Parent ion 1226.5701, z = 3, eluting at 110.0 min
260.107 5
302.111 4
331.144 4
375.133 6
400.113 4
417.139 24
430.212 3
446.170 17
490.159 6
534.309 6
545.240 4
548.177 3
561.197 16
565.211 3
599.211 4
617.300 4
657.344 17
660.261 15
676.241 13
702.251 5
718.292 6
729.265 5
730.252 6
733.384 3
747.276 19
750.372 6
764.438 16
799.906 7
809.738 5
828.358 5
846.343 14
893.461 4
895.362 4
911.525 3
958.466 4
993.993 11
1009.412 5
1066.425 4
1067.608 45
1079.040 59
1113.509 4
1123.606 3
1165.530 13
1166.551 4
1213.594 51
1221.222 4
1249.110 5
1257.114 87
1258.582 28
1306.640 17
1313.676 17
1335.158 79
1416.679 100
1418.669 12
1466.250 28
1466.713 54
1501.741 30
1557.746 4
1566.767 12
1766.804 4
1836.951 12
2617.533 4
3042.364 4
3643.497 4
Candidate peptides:
* WDDMQAVYGVSPGDGIAMWVADMDFRPPAPVQR, 0.99
Chemical formula: C164H241N43O48S3
Error: -0.5 ppm
Explained intensity: 71%
Bond coverage: 18 of 32
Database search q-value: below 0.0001
Neutral mass: 3676.688 Da
Residues whose order the peaks leave open: W1-D2, P12-D14, G15-I16, M18-W19, A21-D22, M23-D24, F25-R26, P27-R33
Peak annotations:
- internal MQ, 260.107
- b2, 302.111
- internal MQA, 331.144
- internal DMQ, 375.133
- b3, 417.139
- internal MQAV, 430.212
- internal DMQA, 446.170
- internal DDMQ, 490.159
- y9++, 534.309
- b4, 548.177
- y11++, 657.344
- b5, 676.241
- b6-H2O, 729.265
- b6-NH3, 730.252
- b6, 747.276
- y13++, 750.372
- y7, 764.438
- y14++, 799.906
- b7, 846.343
- y16++, 958.466
- y17++, 993.993
- b8, 1009.412
- b9, 1066.425
- y9, 1067.608
- y19++, 1079.040
- y22++, 1213.594
- y23++, 1257.114
- y24++, 1306.640
- y11, 1313.676
- y25++, 1335.158
- y26++, 1416.679
- y28++, 1501.741

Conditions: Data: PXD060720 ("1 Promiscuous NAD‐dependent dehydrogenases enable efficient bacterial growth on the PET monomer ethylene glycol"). The biological material was derived from Paracoccus denitrificans SD1. Cell pellets lysed in detergent with heat and sonication, reduced (TCEP), alkylated (iodoacetamide), SP3 cleanup and tryptic digest, C18 desalting; nanoLC C18 reversed-phase, Orbitrap, data-independent acquisition. Sample conditions: material: cells. For digestion, trypsin was used. Run on Orbitrap Exploris 480, fragmented with HCD.